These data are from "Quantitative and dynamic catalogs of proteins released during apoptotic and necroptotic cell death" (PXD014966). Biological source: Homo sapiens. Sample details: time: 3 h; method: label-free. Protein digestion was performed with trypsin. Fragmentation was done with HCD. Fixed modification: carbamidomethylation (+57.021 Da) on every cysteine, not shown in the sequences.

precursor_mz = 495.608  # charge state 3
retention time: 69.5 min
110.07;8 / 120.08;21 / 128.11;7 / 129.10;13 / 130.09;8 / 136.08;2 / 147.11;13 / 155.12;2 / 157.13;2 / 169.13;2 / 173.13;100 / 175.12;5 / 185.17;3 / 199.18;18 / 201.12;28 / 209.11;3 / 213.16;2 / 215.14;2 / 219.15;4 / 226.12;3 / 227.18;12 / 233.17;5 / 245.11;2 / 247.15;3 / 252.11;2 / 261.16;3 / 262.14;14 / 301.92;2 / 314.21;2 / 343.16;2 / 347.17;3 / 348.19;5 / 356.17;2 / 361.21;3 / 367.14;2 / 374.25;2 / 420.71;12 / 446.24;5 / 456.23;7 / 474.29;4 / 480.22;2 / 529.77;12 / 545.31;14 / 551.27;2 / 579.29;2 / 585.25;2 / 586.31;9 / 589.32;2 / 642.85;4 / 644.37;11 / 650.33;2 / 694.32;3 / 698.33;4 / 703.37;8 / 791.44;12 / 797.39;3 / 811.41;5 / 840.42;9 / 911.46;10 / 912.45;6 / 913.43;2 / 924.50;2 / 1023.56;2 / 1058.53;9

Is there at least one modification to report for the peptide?
None to report.

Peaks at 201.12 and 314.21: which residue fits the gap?
gap=113.09; residue=leucine or isoleucine (L/I); residue mass=113.08

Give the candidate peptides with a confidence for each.
TVILFAHNDLVDK
Probability correct: 99%
Alternatives: -

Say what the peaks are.
  110.07 immonium H
  120.08 immonium F
  129.10 y1-18
  130.09 y1-17
  147.11 y1
  173.13 a2
  185.17 int VI-28
  199.18 int IL-28
  201.12 b2
  209.11 int AH
  213.16 int VI
  227.18 int IL
  233.17 int LF-28
  245.11 y2-17
  252.11 int HN
  261.16 int LF
  262.14 y2
  314.21 b3
  343.16 int NDL
  356.17 int FAH
  361.21 y3
  367.14 int HND
  374.25 int ILF
  420.71 y7^2
  456.23 y8^2
  474.29 y4
  480.22 int HNDL
  529.77 y9^2
  586.31 y10^2
  589.32 y5
  642.85 y11^2
  703.37 y6
  840.42 y7
  911.46 y8
  1058.53 y9